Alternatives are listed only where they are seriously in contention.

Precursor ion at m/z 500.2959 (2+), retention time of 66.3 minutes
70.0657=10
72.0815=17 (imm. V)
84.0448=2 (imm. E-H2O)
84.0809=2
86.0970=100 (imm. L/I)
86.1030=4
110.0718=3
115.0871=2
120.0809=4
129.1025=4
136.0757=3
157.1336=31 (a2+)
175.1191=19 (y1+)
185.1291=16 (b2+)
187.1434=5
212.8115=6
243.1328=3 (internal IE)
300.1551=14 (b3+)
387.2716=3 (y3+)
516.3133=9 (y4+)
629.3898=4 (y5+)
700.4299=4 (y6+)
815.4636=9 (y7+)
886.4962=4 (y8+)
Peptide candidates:
#1 LADAIELVR, 0.99
Mods: none
Elemental formula: C44H78N12O14
Monoisotopic mass: 998.5760 Da
Error: +1.2 ppm
Explained intensity: 84%
Bond coverage: 7 of 8
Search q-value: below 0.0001
Observed mass: 998.577 Da
Order not shown by the fragments: L7-V8

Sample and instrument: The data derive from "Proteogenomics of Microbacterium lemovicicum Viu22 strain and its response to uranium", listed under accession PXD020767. The sample was prepared from Microbacterium sp. LEw-1055. Sample conditions: strain: Viu22. Proteins were subjected to digestion with trypsin. Spectrometer: Q Exactive HF.